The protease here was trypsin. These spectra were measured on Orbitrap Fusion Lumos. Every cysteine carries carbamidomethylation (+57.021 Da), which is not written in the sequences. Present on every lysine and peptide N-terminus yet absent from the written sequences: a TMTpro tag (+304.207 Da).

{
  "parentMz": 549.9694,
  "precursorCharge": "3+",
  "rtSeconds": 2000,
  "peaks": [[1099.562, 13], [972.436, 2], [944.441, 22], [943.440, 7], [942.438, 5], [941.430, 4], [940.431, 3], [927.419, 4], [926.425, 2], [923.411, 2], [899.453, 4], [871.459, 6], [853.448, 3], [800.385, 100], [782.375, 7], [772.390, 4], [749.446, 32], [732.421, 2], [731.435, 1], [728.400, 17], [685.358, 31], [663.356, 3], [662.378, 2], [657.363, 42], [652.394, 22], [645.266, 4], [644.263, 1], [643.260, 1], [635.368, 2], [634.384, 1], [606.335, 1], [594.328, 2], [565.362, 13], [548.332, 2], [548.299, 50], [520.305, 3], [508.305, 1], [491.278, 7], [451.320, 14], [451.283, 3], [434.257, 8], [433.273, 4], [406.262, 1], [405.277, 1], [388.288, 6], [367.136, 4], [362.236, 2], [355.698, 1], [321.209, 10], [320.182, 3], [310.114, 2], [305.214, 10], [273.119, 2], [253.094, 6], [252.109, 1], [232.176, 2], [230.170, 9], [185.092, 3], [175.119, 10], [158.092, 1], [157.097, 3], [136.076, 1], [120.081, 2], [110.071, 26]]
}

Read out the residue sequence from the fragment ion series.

In neutral form, the 3+ precursor at m/z 549.9694 has a mass of 1646.886 Da.

In the y series, reading runs from the C-terminus and begins at water plus a proton (19.018):
y1 451.320: +432.302 = K(+304.21)
y2 565.362: +114.042 = N
y3 652.394: +87.032 = S
y4 749.446: +97.052 = P
The whole peptide (MH+) lies 898.45 above the last y ion, matching a gap of unknown composition

b series from the N-terminal end, starting value H+ (1.007):
b1 434.257: +433.250 = E with the terminal +304.21
b2 491.278: +57.021 = G
b3 548.299: +57.021 = G
b4 685.358: +137.059 = H
b5 800.385: +115.027 = D
b6 899.453: +99.068 = V

Sequence matched: EGGHDVPSNK (theoretical mass 1646.887 Da).

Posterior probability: 99%
Peak annotations: imm H = 110.071 | int(PS-CO) = 157.097 | int(PS) = 185.092 | int(GGH) = 252.109 | int(HD) = 253.094 | cleaved tag = 305.214 | int(GHD) = 310.114 | int(GGHD) = 367.136 | a1 = 406.262 | b1 = 434.257 | y1 = 451.320 | b2 = 491.278 | a3 = 520.305 | b3 = 548.299 | y2-NH3 = 548.332 | y2 = 565.362 | y3-H2O = 634.384 | y3-NH3 = 635.368 | y3 = 652.394 | a4 = 657.363 | b4 = 685.358 | y4-H2O = 731.435 | y4-NH3 = 732.421 | y4 = 749.446 | a5 = 772.390 | b5-H2O = 782.375 | b5 = 800.385 | a6 = 871.459 | b6 = 899.453